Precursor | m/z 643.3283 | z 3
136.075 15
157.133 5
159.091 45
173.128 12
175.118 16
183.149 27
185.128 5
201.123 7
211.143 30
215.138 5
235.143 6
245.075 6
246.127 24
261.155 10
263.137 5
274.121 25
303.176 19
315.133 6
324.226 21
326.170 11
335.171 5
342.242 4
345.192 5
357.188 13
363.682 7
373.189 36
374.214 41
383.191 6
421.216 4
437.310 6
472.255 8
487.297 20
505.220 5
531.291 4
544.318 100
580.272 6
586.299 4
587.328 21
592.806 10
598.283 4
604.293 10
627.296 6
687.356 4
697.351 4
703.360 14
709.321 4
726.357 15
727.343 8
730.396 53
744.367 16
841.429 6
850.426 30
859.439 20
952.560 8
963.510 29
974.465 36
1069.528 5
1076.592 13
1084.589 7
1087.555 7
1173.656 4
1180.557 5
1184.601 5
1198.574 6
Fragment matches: internal-IA-CO = 157.133, W immonium = 159.091, y1 = 175.118, internal-PL-CO = 183.149, internal-IA = 185.128, internal-PL = 211.143, internal-DE = 245.075, a2 = 246.127, b2 = 274.121, y3 = 303.176, internal-PLD = 326.170, a3 = 345.192, y4-NH3 = 357.188, b3 = 373.189, y4 = 374.214, internal-GPLD = 383.191, y8-H2O^2 = 421.216, b4 = 472.255, y5 = 487.297, y6 = 544.318, b6 = 586.299, y11^2 = 592.806, b8-H2O = 726.357, y7 = 730.396, b8 = 744.367, y8 = 859.439, y9 = 974.465, b11 = 1069.528, y10 = 1087.555, b12-H2O = 1180.557, y11 = 1184.601, b12 = 1198.574
Shortlist:
1) C[Carbamidomethyl]LVVGGTGPLDEWGIAGAR: almost certain
Modifications: carbamidomethylation on C1
Molecular formula: C84H134N24O26S
Monoisotopic mass: 1926.9622 Da
Mass error: +0.5 ppm
Bond coverage: 14 of 18
Measured neutral mass: 1926.963 Da
Residues the ladder does not order: C1-L2, T7-G8, G17-A18

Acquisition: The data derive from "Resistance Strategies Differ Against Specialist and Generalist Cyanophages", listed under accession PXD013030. The enzyme used for digestion was trypsin. The peptide ions were fragmented by HCD; the mass spectrometer was Q Exactive.